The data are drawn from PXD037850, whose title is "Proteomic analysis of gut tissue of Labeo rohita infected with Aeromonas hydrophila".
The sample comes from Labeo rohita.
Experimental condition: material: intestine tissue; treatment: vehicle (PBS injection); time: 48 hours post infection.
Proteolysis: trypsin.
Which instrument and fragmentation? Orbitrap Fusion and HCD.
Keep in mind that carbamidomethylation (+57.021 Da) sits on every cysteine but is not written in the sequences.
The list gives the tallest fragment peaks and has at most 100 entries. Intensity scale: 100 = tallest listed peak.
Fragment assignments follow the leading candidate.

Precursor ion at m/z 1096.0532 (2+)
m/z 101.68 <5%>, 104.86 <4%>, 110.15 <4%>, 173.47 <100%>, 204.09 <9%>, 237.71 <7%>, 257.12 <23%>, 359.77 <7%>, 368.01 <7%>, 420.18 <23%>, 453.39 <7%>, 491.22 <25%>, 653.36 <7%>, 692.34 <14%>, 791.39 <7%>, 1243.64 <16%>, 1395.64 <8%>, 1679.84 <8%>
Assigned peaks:
257.12 → b3
420.18 → b4
491.22 → b5
692.34 → y6
1243.64 → y12
Putative IDs:
* (carb)-AAAYALTDQPAVNAVIDDTTK: uncertain, 40%
* anything else: uncertain, 60%
Precursor neutral mass: 2190.092 Da